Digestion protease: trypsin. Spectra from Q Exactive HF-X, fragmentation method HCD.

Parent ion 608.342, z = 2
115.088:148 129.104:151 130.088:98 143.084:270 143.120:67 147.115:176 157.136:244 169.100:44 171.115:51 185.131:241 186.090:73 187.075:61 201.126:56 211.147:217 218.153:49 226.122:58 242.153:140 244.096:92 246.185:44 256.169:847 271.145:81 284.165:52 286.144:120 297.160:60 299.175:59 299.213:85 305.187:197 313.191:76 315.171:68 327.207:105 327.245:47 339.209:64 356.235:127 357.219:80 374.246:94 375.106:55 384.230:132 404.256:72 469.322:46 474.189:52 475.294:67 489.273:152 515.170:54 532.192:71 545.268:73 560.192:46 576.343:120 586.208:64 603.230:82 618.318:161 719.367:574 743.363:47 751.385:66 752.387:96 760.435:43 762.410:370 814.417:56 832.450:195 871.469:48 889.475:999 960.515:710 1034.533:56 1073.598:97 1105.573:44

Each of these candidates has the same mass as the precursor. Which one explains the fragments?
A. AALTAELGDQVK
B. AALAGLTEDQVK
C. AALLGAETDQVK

Option B. Match counts for b and y ions: 9 for A, 14 for B and 9 for C.

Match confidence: confident
Peak labels: 115.088 -> a2+, 129.104 -> y1-H2O+, 130.088 -> y1-NH3+, 143.084 -> b2+, 143.120 -> internal GL-CO, 147.115 -> y1+, 157.136 -> internal AL-CO, 171.115 -> internal GL, 185.131 -> internal AL, 242.153 -> internal LAG, 244.096 -> internal DQ, 246.185 -> y2+, 256.169 -> b3+, 299.213 -> a4+, 313.191 -> internal ALAG, 327.207 -> b4+, 356.235 -> y3-H2O+, 357.219 -> y3-NH3+, 374.246 -> y3+, 384.230 -> b5+, 474.189 -> internal TEDQ, 489.273 -> y4+, 618.318 -> y5+, 719.367 -> y6+, 832.450 -> y7+, 871.469 -> y8-H2O+, 889.475 -> y8+, 960.515 -> y9+, 1073.598 -> y10+